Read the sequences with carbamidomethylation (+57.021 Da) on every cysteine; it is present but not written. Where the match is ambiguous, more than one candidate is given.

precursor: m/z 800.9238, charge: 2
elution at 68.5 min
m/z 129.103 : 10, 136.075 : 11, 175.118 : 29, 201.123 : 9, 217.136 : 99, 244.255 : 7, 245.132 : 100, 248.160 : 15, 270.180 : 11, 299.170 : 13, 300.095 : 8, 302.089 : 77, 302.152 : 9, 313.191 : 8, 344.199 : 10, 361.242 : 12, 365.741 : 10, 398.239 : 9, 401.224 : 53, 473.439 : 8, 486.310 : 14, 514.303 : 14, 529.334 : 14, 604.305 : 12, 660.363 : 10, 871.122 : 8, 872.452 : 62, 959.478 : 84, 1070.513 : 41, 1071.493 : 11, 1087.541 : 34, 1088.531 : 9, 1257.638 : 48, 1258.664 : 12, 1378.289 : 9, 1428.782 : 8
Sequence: MIVGLQSPDNGQITK
Conf.: 0.99
Lower-ranked matches: none
PTMs: none
Formula: C68H117N19O23S
Monoisotopic mass: 1599.8290 Da
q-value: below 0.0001
From protein: Multidrug ABC transporter ATP-binding protein (BSQ49_02970, A0A3Q8C8W1)
Peaks accounted for: 129.10 y1-H2O, 217.14 a2, 245.13 b2, 248.16 y2, 270.18 internal IVG, 299.17 internal GLQ, 344.20 b3, 361.24 y3, 398.24 internal VGLQ, 401.22 b4, 486.31 a5, 514.30 b5, 660.36 y6, 872.45 y8, 959.48 y9, 1070.51 y10-NH3, 1087.54 y10, 1257.64 y12

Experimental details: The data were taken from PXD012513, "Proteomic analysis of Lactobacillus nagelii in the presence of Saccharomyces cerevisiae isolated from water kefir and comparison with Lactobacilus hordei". Experimental condition: organism: Liquorilactobacillus hordei; strain: TMW 1.1822; material: whole culture cells; treatment: none (single culture); time: 10 hour; medium: water kefir medium. For digestion, trypsin was used. Instrument: Q Exactive HF; fragmentation: HCD.